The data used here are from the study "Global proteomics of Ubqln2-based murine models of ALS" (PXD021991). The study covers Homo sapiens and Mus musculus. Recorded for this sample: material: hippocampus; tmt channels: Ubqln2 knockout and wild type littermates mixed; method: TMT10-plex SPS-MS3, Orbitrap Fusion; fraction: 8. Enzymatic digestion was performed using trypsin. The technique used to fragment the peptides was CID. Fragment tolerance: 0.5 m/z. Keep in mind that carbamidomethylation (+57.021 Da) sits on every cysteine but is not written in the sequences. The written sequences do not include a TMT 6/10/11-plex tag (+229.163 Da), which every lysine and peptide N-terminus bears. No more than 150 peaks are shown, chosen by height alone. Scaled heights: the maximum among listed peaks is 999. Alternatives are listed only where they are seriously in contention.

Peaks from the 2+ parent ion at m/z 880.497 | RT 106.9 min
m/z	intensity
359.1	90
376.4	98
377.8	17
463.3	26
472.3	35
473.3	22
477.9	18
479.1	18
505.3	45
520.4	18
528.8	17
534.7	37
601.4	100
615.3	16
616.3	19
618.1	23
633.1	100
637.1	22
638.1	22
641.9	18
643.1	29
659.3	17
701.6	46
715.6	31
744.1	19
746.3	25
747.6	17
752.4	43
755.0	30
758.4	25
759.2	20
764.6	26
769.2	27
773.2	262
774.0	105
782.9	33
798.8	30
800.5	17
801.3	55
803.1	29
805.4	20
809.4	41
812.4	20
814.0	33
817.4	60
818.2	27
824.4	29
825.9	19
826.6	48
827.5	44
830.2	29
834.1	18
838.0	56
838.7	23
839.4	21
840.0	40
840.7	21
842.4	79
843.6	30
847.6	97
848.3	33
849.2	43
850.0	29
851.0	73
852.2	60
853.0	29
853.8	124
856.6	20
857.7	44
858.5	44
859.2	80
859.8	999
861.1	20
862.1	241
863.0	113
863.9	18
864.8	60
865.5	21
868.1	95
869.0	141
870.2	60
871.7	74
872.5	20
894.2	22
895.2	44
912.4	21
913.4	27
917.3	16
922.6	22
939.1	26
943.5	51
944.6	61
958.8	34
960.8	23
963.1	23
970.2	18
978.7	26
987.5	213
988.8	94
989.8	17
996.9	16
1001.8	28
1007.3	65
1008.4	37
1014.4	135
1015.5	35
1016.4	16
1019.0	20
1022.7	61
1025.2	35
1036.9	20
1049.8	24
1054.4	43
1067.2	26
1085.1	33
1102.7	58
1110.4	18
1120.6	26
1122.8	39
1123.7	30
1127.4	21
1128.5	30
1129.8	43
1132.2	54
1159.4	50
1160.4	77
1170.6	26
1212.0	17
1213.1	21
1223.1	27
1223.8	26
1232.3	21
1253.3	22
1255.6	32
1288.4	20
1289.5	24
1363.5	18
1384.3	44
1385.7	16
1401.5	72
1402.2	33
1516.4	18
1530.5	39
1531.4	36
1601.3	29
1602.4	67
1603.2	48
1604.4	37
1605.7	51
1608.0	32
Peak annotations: {"359.1": "b1", "376.4": "y1", "472.3": "b2", "505.3": "y2", "601.4": "b3", "633.1": "y3", "746.3": "y4", "773.2": "b5", "817.4": "y5", "943.5": "b7", "987.5": "y7", "1014.4": "b8", "1015.5": "b8 isotope", "1127.4": "b9", "1255.6": "b10"}
Best hit: ELEGDVAALQEK
Estimated confidence: 99%
Modified residues: only the fixed ones | Molecular formula: C71[13C]8H132N16[15N]2O26 | Matched intensity: 18% | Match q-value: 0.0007 | Measured neutral mass: 1758.979 Da | Stretches of unproven order: G4-D5, V6-A7